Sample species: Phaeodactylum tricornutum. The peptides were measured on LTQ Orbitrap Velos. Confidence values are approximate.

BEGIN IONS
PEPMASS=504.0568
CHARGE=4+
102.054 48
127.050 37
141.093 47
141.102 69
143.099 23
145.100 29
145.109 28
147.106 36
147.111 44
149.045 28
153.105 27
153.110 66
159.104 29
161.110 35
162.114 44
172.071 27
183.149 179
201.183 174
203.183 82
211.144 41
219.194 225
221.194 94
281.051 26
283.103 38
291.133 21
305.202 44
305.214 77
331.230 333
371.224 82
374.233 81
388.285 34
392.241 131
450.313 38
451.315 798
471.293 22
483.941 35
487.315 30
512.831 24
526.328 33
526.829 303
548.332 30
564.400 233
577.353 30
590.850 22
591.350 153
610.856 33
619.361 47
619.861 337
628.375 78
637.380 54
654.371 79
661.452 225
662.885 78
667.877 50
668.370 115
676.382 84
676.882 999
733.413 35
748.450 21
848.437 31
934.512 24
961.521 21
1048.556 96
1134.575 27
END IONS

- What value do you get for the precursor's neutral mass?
  Taking the proton mass 1.00728 off the m/z and then multiplying by 4 gives 2012.198 Da.

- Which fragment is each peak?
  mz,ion
451.32,y1 +K(+304.21)
564.40,y2 +L
661.45,y3 +P
331.23,y3++
392.24,b1 +(+304.21)-S
526.83,b4++ +IDK(+304.21)
591.35,b5++ +E
619.86,b6++ +G
676.88,b7++ +N
487.32,b2-H2O
610.86,b6-H2O++
667.88,b7-H2O++
668.37,b7-NH3++
172.07,GN internal
183.15,PL-CO internal
211.14,PL internal
548.33,DK(+304.21) internal
619.36,K(+304.21)EG internal
733.41,K(+304.21)EGN internal
102.05,immonium E
305.21,whole tag

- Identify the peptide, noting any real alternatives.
  (+304.21)-SIDK(+304.21)EGNPLK(+304.21)
Match confidence: almost certain, 99%

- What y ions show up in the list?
  y1, y2 and y3.